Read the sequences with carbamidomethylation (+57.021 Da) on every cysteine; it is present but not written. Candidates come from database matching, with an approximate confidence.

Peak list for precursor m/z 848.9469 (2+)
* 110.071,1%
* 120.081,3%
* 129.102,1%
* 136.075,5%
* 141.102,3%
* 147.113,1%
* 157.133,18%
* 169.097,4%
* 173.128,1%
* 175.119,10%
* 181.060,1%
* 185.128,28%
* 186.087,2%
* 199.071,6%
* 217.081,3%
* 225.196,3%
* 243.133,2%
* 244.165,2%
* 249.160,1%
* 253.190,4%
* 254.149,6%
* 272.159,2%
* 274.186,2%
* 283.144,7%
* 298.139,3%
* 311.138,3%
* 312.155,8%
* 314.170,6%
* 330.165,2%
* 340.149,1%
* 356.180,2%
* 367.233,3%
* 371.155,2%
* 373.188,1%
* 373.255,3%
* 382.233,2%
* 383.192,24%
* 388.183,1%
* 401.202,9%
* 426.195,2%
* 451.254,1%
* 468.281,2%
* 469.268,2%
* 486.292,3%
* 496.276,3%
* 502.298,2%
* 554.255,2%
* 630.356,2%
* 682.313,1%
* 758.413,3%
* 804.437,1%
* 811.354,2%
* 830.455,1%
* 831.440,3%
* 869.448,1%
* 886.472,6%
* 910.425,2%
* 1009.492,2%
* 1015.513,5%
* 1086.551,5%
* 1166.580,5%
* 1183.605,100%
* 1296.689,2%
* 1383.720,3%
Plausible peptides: {"ALESIPAEQQQEVVR": "99%"}
Mods: none
Formula: C72H121N21O26
Monoisotopic mass: 1695.8792 Da
Precursor mass error: +0.0 ppm
Matched intensity: 79%
Bonds covered: 13 of 14
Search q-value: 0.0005
Precursor neutral mass: 1695.879 Da
Interpreted peaks: y10 at 1183.605; b2 at 185.128; b4-H2O at 383.192; a2 at 157.133; y1 at 175.119; b4 at 401.202; int. LES-H2O at 312.155; y7 at 886.472; int. ES-H2O at 199.071; b3 at 314.170; y10-NH3 at 1166.580; y9 at 1086.551; y8 at 1015.513; int. PA at 169.097; int. ES at 217.081; y6 at 758.413; int. PA-CO at 141.102; y3 at 373.255; y12 at 1383.720; int. PAE at 298.139; b5-H2O at 496.276; y2 at 274.186; int. LES at 330.165; int. LE at 243.133; y5 at 630.356; int. PAEQ at 426.195; y11 at 1296.689; y4 at 502.298; int. PAEQQ at 554.255; int. PAEQQQ at 682.313; y7-NH3 at 869.448

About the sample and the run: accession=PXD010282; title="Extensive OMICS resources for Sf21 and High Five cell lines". The study's record names Spodoptera frugiperda and Trichoplusia ni. The peptides result from digestion with trypsin. Fragment m/z values are singly charged equivalents where a charge could be assigned, and as recorded otherwise.